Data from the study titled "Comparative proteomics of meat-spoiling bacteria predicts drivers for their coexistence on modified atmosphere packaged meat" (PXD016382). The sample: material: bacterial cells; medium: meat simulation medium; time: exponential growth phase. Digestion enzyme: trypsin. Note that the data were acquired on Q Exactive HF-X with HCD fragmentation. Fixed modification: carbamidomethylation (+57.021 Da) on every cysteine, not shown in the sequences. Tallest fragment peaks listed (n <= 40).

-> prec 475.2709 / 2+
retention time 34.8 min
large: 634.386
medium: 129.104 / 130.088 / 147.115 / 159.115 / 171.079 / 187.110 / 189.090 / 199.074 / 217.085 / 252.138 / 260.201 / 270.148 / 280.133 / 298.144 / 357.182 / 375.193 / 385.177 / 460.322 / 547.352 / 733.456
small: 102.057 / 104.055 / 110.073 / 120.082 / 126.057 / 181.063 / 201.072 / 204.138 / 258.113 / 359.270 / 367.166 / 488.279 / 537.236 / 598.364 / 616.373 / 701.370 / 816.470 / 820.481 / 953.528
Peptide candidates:
1) ESVSSTVLK [very high, 99%]
Theoretical neutral mass: 948.5128 Da
Bonds covered: 7 of 8
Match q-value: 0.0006
Taxon: Carnobacterium maltaromaticum
Stretches of unproven order: E1-S2
Labelled peaks: 634.386 is y6; 547.352 is y5; 260.201 is y2; 733.456 is y7; 199.074 is b2-18; 147.115 is y1; 385.177 is b4-18; 159.115 is SV-28 internal; 460.322 is y4; 298.144 is b3-18; 189.090 is a2; 129.104 is y1-18; 130.088 is y1-17; 375.193 is VSST internal; 217.085 is b2; 187.110 is SV internal; 102.057 is a1; 359.270 is y3; 616.373 is y6-18